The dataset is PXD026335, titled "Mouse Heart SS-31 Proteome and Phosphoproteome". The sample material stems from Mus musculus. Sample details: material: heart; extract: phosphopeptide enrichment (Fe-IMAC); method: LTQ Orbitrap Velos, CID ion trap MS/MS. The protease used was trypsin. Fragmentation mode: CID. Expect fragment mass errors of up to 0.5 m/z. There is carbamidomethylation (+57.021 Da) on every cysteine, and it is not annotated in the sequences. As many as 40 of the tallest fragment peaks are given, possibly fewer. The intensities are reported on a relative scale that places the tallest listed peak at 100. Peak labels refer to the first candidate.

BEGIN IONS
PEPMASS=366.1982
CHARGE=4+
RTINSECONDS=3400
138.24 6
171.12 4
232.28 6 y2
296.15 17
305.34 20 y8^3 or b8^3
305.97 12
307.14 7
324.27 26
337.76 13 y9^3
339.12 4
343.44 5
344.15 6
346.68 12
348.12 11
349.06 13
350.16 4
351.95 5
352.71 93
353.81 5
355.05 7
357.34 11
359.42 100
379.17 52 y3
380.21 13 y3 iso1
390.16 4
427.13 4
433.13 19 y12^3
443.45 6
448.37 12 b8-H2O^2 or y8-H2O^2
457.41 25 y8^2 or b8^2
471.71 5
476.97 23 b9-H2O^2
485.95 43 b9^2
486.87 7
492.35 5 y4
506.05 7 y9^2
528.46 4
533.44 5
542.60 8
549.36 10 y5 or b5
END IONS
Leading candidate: (+27.99)-HKTGPNLHGLFGR
Conf.: 0.75
Other contenders: none
Precursor neutral mass: 1460.764 Da